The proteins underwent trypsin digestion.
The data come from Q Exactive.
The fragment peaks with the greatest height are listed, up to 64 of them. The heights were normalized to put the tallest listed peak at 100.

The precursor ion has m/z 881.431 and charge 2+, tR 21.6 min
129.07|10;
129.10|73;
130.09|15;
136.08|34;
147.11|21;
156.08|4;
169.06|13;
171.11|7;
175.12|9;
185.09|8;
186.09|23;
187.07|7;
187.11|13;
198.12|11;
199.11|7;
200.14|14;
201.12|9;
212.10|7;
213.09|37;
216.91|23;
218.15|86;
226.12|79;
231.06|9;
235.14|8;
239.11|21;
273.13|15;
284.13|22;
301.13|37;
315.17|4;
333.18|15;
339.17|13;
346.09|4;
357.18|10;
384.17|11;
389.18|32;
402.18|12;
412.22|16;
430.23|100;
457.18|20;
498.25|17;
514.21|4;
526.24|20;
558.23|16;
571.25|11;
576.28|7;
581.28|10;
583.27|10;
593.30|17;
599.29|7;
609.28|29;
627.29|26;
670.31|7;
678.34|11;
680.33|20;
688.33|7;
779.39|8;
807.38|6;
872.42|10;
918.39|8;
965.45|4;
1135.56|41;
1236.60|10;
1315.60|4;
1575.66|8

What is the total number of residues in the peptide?
16 amino acid residues.

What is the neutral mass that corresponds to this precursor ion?
Take the m/z, subtract 1.00728, multiply what remains by 2, and you get 1760.847 Da.

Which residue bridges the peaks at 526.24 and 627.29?
The distance between the peaks is 101.05, which fits the residue mass of threonine (T), 101.05.

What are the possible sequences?
PQYHTPTGTVSYPDAK
Match probability: 90%
Alternatives: none in contention

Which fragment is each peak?
147.11 y1, 218.15 y2, 333.18 y3, 430.23 y4, 593.30 y5, 680.33 y6, 779.39 y7, 1135.56 y11, 226.12 b2, 389.18 b3, 526.24 b4, 627.29 b5, 129.10 y1-H2O, 130.09 y1-NH3, 200.14 y2-H2O, 201.12 y2-NH3, 315.17 y3-H2O, 412.22 y4-H2O, 609.28 b5-H2O, 807.38 b7-H2O, 965.45 b9-H2O, 576.28 b11-H2O(2+), 1315.60 b12-NH3, 198.12 a2, 498.25 a4, 599.29 a5, 872.42 p-H2O(2+), 171.11 TP-CO internal, 185.09 PD-CO internal, 187.07 DA internal, 187.11 VS internal, 199.11 TP internal, 213.09 PD internal, 239.11 HT internal, 273.13 YH-CO internal, 284.13 PDA internal, 301.13 YH internal, 357.18 TPTG internal, 384.17 YHT-H2O internal, 402.18 YHT internal, 136.08 Imm-Y

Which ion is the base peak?
m/z 430.23 is assigned as y4, that is, the last 4 residues (PDAK), charge 1+.

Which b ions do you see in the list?
b2, b3, b4 and b5.

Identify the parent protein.
DUF1440 domain-containing protein (AA0117_g2548, A0A177DRK2, Alternaria alternata), residues 2 to 17.

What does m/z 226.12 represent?
m/z 226.12 = b2; the first 2 residues (PQ), charge 1+.